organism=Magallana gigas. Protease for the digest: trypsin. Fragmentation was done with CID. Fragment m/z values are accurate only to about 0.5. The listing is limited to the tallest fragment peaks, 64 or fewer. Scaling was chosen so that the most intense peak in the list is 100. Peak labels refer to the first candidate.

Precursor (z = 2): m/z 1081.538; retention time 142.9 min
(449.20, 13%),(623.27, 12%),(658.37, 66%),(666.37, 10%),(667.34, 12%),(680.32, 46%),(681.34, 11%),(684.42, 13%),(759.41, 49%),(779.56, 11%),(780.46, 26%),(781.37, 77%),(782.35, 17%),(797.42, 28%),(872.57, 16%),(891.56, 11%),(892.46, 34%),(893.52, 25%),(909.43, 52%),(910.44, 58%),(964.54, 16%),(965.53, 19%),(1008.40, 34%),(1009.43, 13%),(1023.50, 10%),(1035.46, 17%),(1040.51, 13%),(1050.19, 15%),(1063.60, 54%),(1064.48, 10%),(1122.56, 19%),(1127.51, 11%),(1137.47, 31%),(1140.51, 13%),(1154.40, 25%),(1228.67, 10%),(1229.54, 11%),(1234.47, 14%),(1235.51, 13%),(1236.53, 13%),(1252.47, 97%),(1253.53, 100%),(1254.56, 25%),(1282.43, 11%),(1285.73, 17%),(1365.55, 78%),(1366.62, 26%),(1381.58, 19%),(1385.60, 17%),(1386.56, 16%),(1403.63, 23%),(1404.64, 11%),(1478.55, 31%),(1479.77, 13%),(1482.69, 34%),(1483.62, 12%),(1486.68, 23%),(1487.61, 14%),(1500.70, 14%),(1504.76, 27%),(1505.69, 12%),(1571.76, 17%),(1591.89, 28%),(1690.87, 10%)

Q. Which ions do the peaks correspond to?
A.
  658.37 y5
  759.41 y6
  872.57 y7
  1023.50 b10-NH3
  1035.46 y8
  1040.51 b10
  1122.56 y9
  1127.51 b11
  1285.73 y10
  1385.60 b13-H2O
  1403.63 b13
  1404.64 b13 M+1
  1486.68 b14-H2O
  1487.61 b14-H2O M+1
  1500.70 y12
  1504.76 b14
  1505.69 b14 M+1
  1571.76 y13

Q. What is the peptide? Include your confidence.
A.
  ATYAAIANTYSYLTPDLWK, highly likely

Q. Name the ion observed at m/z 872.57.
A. That peak, m/z 872.57, is y7: the last 7 residues (LTPDLWK), charge 1+.